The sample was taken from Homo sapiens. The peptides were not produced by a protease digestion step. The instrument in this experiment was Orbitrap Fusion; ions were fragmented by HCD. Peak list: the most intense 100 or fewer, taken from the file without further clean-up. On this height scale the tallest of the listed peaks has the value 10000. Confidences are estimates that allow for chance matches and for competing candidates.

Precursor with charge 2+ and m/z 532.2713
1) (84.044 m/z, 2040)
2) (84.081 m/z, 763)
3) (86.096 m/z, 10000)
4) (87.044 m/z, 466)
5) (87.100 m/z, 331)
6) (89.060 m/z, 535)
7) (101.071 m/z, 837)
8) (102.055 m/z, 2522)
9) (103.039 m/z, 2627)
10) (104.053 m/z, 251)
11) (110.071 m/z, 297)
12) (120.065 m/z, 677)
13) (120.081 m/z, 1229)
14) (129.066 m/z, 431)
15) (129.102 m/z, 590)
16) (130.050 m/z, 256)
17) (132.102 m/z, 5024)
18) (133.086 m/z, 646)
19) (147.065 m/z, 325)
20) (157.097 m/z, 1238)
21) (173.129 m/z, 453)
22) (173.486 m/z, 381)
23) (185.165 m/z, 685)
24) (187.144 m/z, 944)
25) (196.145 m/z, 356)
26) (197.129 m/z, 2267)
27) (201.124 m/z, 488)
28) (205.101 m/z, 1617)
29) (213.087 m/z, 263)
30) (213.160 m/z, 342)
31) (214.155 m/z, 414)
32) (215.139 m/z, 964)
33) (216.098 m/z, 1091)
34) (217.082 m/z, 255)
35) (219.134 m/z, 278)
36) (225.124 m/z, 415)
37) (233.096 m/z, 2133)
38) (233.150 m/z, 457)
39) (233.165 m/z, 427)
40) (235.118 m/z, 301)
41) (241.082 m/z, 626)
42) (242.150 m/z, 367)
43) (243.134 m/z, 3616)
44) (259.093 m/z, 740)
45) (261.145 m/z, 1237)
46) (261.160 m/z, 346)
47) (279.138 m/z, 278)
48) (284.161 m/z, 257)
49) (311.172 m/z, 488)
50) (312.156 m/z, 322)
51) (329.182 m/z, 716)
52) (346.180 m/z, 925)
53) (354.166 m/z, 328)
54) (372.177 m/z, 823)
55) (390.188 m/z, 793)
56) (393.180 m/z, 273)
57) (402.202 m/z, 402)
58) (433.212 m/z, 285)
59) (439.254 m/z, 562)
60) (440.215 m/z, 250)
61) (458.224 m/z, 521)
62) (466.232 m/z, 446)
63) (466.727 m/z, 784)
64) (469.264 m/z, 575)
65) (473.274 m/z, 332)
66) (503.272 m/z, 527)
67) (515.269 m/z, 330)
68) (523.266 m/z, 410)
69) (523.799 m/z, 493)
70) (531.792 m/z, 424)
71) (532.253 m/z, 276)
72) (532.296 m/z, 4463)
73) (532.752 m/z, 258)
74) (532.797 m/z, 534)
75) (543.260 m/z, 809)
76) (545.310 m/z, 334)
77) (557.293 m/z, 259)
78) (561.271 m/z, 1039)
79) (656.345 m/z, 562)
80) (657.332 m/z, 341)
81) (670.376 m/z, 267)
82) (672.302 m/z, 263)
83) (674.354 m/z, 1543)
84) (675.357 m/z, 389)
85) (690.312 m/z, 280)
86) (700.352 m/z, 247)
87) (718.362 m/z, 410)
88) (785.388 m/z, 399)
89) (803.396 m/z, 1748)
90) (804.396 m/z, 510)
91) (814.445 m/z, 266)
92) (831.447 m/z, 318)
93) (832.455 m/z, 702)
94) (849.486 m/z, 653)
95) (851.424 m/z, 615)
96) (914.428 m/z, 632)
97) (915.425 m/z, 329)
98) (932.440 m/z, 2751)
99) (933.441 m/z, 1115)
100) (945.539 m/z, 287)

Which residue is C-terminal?
L/I = leucine or isoleucine.

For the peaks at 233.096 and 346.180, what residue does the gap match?
Gap 113.084: leucine or isoleucine (L/I), residue mass 113.084.

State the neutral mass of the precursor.
By the relation M = (m/z − 1.00728) × 2, M is 1062.528 Da.

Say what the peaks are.
132.102,y1+ +I
261.145,y2+ +E
390.188,y3+ +E
503.272,y4+ +I
718.362,y6+ +SQ
831.447,y7+ +I
233.096,b2+ +TM
346.180,b3+ +I
433.212,b4+ +S
561.271,b5+ +Q
674.354,b6+ +I
803.396,b7+ +E
932.440,b8+ +E
243.134,y2-H2O+
372.177,y3-H2O+
700.352,y6-H2O+
543.260,b5-H2O+
656.345,b6-H2O+
657.332,b6-NH3+
785.388,b7-H2O+
914.428,b8-H2O+
205.101,a2+
523.266,parent-H2O++
173.129,int(IS-CO)
201.124,int(IS)
214.155,int(QI-CO)
216.098,int(SQ)
241.082,int(EE-H2O)
242.150,int(QI)
259.093,int(EE)
311.172,int(ISQ-H2O)
329.182,int(ISQ)
458.224,int(SQIE)
84.044,immonium E-H2O
86.096,immonium L/I
101.071,immonium Q
102.055,immonium E
104.053,immonium M
87.100,immonium L/I iso1
675.357,b6+ iso1
804.396,b7+ iso1
915.425,b8-H2O+ iso1
933.441,b8+ iso1

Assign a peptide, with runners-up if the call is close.
TMISQIEEI
Chance of being right: 0.99
Other possibilities: none in contention

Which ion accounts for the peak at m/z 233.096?
The ion b2+ gives the peak at m/z 233.096; it corresponds to the first 2 residues (TM), charge 1+.

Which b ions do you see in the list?
b2, b3, b4, b5, b6, b7 and b8.